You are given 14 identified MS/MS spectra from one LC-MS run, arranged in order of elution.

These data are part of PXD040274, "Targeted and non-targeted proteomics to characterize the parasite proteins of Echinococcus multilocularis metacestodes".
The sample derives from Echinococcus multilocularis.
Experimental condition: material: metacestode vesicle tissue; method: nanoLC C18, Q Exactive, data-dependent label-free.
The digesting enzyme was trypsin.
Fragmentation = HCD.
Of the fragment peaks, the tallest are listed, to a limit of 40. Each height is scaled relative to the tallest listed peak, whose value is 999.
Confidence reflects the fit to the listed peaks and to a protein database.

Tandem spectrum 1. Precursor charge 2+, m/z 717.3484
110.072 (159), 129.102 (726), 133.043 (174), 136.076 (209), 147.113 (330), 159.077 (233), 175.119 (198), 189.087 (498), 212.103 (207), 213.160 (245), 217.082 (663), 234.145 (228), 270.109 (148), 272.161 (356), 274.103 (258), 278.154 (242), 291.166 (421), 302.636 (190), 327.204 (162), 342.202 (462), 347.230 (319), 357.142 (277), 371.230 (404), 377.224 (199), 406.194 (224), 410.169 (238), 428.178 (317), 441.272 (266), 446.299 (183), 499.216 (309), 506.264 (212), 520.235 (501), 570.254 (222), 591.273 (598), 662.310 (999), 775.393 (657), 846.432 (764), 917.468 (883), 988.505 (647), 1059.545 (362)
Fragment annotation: 129.10 y1-H2O, 147.11 y1, 159.08 GT internal, 189.09 a2, 217.08 b2, 234.15 y2, 274.10 b3, 291.17 y3, 327.20 AAAI internal, 357.14 b4-H2O, 406.19 y4, 428.18 b5-H2O, 499.22 b6-H2O, 520.24 y5, 570.25 b7-H2O, 591.27 y6, 662.31 y7, 775.39 y8, 846.43 y9, 917.47 y10, 988.51 y11, 1059.55 y12
Best candidate: SEGTAAAAIAANN(deam)GSK
Estimated confidence: 99%
Stretches of unproven order: S1-E2

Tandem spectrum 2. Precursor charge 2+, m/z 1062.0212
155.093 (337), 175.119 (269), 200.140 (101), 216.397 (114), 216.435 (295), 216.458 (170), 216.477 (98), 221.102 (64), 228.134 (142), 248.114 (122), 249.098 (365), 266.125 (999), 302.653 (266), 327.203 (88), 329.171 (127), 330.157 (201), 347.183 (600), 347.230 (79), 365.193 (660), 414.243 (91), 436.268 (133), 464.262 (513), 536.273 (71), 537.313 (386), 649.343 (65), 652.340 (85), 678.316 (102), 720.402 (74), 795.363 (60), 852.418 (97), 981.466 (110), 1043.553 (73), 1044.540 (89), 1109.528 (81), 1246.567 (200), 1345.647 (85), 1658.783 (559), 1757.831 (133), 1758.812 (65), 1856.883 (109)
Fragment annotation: 175.12 y1, 200.14 AK internal, 228.13 QV internal, 248.11 b2-H2O, 249.10 b2-NH3, 266.13 b2, 327.20 QVV internal, 347.18 b3-H2O, 365.19 b3, 436.27 a4, 464.26 b4, 537.31 y4, 652.34 y5, 678.32 PSEVHQ internal, 852.42 y7, 981.47 y8, 1109.53 y9, 1246.57 y10, 1345.65 y11, 1658.78 y14, 1757.83 y15, 1856.88 y16
Best candidate: HQVVPSEVHQEAEDYAKR selected as M+1
Estimated confidence: 99%
Stretches of unproven order: H1-Q2, P5-E7, A12-E13, Y15-K17

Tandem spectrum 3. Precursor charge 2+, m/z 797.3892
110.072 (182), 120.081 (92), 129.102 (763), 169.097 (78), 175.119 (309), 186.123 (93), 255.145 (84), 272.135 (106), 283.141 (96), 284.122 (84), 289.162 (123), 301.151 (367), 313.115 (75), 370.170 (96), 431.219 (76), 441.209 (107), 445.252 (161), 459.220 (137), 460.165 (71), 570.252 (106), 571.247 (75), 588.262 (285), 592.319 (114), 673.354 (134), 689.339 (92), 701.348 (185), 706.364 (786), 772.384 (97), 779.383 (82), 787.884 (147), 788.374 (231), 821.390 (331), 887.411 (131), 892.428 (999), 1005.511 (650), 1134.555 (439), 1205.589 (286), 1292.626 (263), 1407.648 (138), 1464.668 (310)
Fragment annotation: 120.08 Imm-F, 169.10 b2-NH3, 175.12 y1, 186.12 b2, 272.14 y2-NH3, 283.14 b3-H2O, 284.12 b3-NH3, 289.16 y2, 301.15 b3, 370.17 b4-H2O, 441.21 b5-H2O, 445.25 y4, 459.22 b5, 570.25 b6-H2O, 588.26 b6, 592.32 y5, 673.35 a7, 689.34 y6-NH3, 701.35 b7, 706.36 y6, 772.38 b8, 787.88 precursor-H2O++, 788.37 precursor-NH3++, 821.39 y7, 887.41 b9, 892.43 y8, 1005.51 y9, 1134.56 y10, 1205.59 y11, 1292.63 y12, 1407.65 y13, 1464.67 y14
Best candidate: KGDSAEIADNFGVNR selected as M+1
Estimated confidence: 99%
Stretches of unproven order: G12-V13

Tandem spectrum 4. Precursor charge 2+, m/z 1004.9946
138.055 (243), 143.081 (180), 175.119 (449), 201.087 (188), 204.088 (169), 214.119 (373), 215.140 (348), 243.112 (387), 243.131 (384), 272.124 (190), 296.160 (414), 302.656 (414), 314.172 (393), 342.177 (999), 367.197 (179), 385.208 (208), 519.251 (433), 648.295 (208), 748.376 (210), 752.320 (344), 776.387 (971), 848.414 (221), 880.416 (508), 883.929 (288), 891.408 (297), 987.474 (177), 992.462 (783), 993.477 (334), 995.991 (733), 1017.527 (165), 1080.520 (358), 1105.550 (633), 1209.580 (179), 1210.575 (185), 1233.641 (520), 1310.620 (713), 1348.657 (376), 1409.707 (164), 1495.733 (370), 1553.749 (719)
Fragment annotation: 175.12 y1, 214.12 b2, 342.18 b3, 752.32 y6, 880.42 y7, 995.99 precursor-NH3++, 1080.52 y9, 1209.58 y10, 1210.58 y10 isotope, 1310.62 y11, 1409.71 y12, 1553.75 y14
Best candidate: VNQIGSVTESIKAC(cam)QMSR selected as M+1
Estimated confidence: 85%
Stretches of unproven order: V1-N2, G5-S6, S10-I11, A13-S17

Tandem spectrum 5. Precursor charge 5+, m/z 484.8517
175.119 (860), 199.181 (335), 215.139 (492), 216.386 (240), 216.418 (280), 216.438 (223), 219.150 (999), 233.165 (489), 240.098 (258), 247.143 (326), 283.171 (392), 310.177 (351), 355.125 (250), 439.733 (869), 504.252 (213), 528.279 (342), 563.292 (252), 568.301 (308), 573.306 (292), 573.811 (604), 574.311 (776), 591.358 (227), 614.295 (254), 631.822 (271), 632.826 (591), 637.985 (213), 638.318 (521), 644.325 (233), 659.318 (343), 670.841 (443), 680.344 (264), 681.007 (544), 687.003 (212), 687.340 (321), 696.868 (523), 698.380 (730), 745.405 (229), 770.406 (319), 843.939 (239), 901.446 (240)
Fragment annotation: 175.12 y1, 219.15 a2, 247.14 b2, 283.17 y4++, 439.73 y7++, 504.25 y8++, 568.30 y9++, 632.83 y10++, 687.00 y16+++, 687.34 y16+++ isotope, 696.87 y11++, 770.41 y12++, 843.94 y13++, 901.45 y14++
Best candidate: VFLEQDFFKEKEPTDRPHR selected as M+2
Estimated confidence: 99%
Stretches of unproven order: V1-F2, E4-Q5, P13-D15, R16-H18

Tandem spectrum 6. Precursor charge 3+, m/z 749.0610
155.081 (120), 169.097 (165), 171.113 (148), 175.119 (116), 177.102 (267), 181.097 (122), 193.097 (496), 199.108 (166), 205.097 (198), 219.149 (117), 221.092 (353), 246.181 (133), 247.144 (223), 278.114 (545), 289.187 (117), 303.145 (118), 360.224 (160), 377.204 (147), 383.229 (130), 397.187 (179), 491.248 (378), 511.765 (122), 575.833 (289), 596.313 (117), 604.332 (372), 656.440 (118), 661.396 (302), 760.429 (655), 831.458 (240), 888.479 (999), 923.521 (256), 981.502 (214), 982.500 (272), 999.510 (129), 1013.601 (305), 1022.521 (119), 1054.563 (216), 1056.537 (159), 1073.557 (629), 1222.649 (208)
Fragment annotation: 289.19 y3, 360.22 y4, 511.77 b8++, 661.40 y7, 923.52 y9, 1022.52 b8, 1054.56 y10, 1222.65 y12
Best candidate: LKQNIHC(cam)QPAMYVTSLAAAK selected as M+1
Estimated confidence: 90%
Stretches of unproven order: L1-Q8, P9-A10, Y12-V13, T14-L16, A18-K20

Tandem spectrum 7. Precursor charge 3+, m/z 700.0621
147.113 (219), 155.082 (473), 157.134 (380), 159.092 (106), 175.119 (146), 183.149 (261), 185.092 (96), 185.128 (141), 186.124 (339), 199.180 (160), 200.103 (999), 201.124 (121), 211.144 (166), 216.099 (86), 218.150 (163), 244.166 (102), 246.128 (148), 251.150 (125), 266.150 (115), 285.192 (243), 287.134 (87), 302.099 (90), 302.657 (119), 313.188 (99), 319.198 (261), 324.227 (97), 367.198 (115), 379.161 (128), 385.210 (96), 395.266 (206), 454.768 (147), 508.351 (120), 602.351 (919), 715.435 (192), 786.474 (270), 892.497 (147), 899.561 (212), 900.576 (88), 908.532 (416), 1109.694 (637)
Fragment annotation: 147.11 y1, 157.13 AI-CO internal, 183.15 PI-CO internal, 185.09 PS internal, 185.13 AI internal, 186.12 GK internal, 200.10 b3, 201.12 y2-NH3, 211.14 PI internal, 218.15 y2, 285.19 a4, 302.10 DGE internal, 313.19 b4, 319.20 y3, 324.23 PII internal, 385.21 PSVT internal, 395.27 PIIA internal, 508.35 PIIAL internal, 602.35 y6, 715.44 y7, 786.47 y8, 892.50 y18++, 899.56 y9, 1109.69 y11
Best candidate: GAAISTDGEGKPIIALPSVTAK selected as M+2
Estimated confidence: 90%
Stretches of unproven order: G1-A3, S5-K11, P12-I13, P17-V19

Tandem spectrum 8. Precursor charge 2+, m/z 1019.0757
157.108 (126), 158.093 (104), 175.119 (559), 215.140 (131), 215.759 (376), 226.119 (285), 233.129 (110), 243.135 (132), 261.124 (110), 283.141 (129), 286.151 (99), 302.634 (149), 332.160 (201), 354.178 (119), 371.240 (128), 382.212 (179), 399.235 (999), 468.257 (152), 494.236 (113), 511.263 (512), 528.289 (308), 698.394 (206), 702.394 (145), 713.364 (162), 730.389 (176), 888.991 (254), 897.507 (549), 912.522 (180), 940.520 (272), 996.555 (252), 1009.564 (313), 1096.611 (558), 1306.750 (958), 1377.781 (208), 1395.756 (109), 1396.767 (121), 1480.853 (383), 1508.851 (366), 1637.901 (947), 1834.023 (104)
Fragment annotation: 157.11 y1-H2O, 158.09 y1-NH3, 175.12 y1, 215.14 a2, 226.12 PQ internal, 233.13 PY-CO internal, 243.14 b2, 261.12 PY internal, 283.14 PQG internal, 286.15 y3-NH3, 332.16 PYA internal, 354.18 PQGA internal, 371.24 a3, 382.21 b3-NH3, 399.24 b3, 511.26 y5-NH3, 528.29 y5, 698.39 y7, 702.39 a6, 713.36 b6-NH3, 730.39 b6, 888.99 y17-NH3++, 897.51 y17++, 912.52 y9, 940.52 b8, 1009.56 precursor-H2O++, 1096.61 y11, 1306.75 y13, 1377.78 y14, 1395.76 b13, 1396.77 b13 isotope, 1480.85 a14, 1508.85 b14, 1637.90 y16
Best candidate: LERPYAPLPSTLGLPQGAR selected as M+1
Estimated confidence: 90%
Stretches of unproven order: L1-E2, P4-Y5, P7-L8, P9-S10, T11-L12, P15-A18

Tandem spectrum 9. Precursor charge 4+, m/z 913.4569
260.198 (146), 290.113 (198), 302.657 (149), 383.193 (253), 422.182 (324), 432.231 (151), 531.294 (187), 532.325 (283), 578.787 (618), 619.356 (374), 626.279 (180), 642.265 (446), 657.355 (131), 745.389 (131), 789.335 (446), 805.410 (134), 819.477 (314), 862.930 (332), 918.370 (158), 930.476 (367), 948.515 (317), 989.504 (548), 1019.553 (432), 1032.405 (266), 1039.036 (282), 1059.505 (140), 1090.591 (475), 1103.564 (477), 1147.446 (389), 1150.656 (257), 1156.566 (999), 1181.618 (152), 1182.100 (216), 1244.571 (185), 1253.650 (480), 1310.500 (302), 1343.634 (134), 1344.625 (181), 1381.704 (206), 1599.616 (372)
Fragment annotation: 383.19 PGVE internal, 432.23 y4, 531.29 y5, 578.79 y11++, 626.28 PEGQVD internal, 745.39 y7, 805.41 b15++, 862.93 b16++, 930.48 y9, 989.50 b19++, 1039.04 b20++, 1059.51 y10, 1103.56 b21++, 1156.57 y11, 1181.62 b23++, 1343.63 y26-H2O++, 1344.63 y13
Best candidate: KPHVEVGTPEVEAHVDVPGVEVGMPEGQVDVGMPK selected as M+2
Estimated confidence: 90%
Stretches of unproven order: K1-V15, V17-G19, G27-Q28, V29-D30, G32-K35

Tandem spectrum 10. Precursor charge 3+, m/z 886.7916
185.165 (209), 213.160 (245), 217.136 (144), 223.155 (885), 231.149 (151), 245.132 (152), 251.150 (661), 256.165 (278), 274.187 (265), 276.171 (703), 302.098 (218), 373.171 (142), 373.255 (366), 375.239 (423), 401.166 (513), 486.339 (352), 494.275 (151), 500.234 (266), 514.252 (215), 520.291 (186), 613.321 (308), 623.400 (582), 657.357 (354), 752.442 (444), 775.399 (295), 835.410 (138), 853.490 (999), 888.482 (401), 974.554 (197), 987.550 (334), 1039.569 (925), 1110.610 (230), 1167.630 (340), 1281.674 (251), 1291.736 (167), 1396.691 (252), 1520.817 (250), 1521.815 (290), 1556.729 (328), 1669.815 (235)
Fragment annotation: 185.17 VI-CO internal, 213.16 VI internal, 223.16 HL-CO internal, 251.15 HL internal, 274.19 y2, 276.17 b2, 302.10 GDE internal, 373.26 y3, 375.24 b3, 401.17 VGDE internal, 486.34 y4, 494.28 b9++, 520.29 y8++, 623.40 y5, 752.44 y6, 775.40 b7, 835.41 y14++, 853.49 y7, 888.48 b8, 987.55 b9, 1039.57 y8, 1110.61 y9, 1167.63 y10, 1281.67 y11, 1396.69 y12, 1556.73 y13, 1669.82 y14
Best candidate: FKVGDEVIVLC(cam)DNGAWTEHLVVR selected as M+2
Estimated confidence: 99%
Stretches of unproven order: F1-K2, G4-V7, V22-R23

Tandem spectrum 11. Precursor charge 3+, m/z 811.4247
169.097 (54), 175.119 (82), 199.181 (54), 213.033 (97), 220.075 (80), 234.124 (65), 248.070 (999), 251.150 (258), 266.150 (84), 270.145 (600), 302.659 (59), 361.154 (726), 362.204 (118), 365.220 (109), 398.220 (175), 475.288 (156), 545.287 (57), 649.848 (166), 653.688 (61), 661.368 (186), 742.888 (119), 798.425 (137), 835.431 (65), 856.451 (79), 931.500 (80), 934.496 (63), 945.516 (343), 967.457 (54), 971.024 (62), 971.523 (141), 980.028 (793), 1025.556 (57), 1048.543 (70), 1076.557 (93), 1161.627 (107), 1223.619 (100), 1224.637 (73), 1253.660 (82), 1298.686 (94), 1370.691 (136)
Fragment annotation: 169.10 PA internal, 220.08 a2, 248.07 b2, 251.15 IH internal, 266.15 PPA internal, 361.15 b3, 362.20 y3, 365.22 PPAV internal, 475.29 y4, 661.37 y5, 798.43 y6, 931.50 y16++, 971.02 y17-H2O++, 971.52 y17-H2O++ isotope, 980.03 y17++, 1025.56 y8, 1253.66 y10
Best candidate: SC(cam)IIPPAVNQVEVNIHWLNTK
Estimated confidence: 90%
Termini: one end was not made by the enzyme; Stretches of unproven order: S1-C2, P6-V11, E12-V13, N14-I15, N19-K21

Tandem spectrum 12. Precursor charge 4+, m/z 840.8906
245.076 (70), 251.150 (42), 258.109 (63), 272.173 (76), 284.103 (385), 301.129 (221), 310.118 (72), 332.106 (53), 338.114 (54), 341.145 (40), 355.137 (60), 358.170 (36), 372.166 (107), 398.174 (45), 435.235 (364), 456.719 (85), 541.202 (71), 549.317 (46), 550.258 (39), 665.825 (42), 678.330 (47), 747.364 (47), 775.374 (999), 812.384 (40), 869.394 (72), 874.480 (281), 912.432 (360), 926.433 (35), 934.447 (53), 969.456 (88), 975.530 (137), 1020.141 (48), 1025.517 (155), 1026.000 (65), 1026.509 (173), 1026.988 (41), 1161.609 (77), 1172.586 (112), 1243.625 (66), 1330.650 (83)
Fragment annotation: 245.08 DE internal, 251.15 LH internal, 258.11 AAD internal, 272.17 y2, 284.10 b2-NH3, 301.13 b2, 341.15 PQD internal, 355.14 b3-NH3, 358.17 DNK internal, 372.17 b3, 435.24 y3, 456.72 y7++, 541.20 b5-NH3, 550.26 y4, 665.83 y11++, 678.33 y5, 747.36 y12++, 775.37 y6, 869.39 y14++, 912.43 y7, 969.46 y16++, 1025.52 y8, 1026.00 y17++, 1026.51 y17++ isotope, 1172.59 y9, 1243.63 y10, 1330.65 y11
Best candidate: WNAADMNFDNKLSLDEYSAFLHPQDYPR selected as M+3
Estimated confidence: 95%
Stretches of unproven order: W1-N2, A4-K11, S13-L14, D15-E16, P27-R28

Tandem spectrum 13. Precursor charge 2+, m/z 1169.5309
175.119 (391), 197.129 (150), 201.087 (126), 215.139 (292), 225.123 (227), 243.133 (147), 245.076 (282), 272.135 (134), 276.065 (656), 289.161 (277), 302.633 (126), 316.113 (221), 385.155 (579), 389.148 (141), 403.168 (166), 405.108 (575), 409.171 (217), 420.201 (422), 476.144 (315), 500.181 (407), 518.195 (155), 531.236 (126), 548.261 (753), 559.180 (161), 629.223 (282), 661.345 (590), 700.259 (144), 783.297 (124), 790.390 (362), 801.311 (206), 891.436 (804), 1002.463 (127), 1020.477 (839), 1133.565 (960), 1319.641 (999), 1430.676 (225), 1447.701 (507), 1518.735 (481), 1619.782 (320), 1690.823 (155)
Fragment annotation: 175.12 y1, 201.09 EA internal, 215.14 a2, 225.12 b2-H2O, 243.13 b2, 245.08 DE internal, 272.14 y2-NH3, 276.07 C(cam)D internal, 289.16 y2, 316.11 DEA internal, 385.16 b3-H2O, 389.15 LC(cam)D internal, 403.17 b3, 405.11 C(cam)DE internal, 420.20 y3, 476.14 C(cam)DEA internal, 500.18 b4-H2O, 518.20 b4, 531.24 y4-NH3, 548.26 y4, 629.22 b5-H2O, 661.35 y5, 700.26 b6-H2O, 790.39 y6, 801.31 b7-H2O, 891.44 y7, 1002.46 y8-H2O, 1020.48 y8, 1133.57 y9, 1319.64 y10, 1430.68 y11-NH3, 1447.70 y11, 1518.74 y12, 1619.78 y13, 1690.82 y14
Best candidate: ELC(cam)DEATAQWLETEIQMNR selected as M+1
Estimated confidence: 99%
Stretches of unproven order: E1-L2

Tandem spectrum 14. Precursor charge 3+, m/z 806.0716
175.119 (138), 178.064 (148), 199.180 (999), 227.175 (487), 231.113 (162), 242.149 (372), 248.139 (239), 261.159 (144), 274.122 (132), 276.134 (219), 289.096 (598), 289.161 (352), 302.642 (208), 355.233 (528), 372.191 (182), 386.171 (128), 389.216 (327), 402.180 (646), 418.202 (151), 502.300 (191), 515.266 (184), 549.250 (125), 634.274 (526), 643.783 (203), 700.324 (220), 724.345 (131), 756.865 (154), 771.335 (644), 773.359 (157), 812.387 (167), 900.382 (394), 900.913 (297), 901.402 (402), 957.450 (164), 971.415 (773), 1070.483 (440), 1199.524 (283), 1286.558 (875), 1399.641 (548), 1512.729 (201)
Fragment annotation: 175.12 y1, 199.18 a2, 227.18 b2, 242.15 LQ internal, 248.14 QF-CO internal, 261.16 FL internal, 274.12 LC(cam) internal, 276.13 QF internal, 289.10 C(cam)Q internal, 289.16 y2, 355.23 b3, 386.17 y6++, 389.22 LQF internal, 402.18 LC(cam)Q internal, 418.20 y3, 502.30 b4, 515.27 LC(cam)QL internal, 549.25 QFLC(cam) internal, 634.27 y5, 643.78 y11++, 700.32 y12++, 756.87 y13++, 771.34 y6, 812.39 y14-NH3++, 900.38 y7, 900.91 y15++, 957.45 y16++, 971.42 y8, 1070.48 y9, 1199.52 y10, 1286.56 y11, 1399.64 y12, 1512.73 y13
Best candidate: LLQFLC(cam)QLLSEVAEHSEENR selected as M+1
Estimated confidence: 99%
Stretches of unproven order: C6-Q7, S16-E17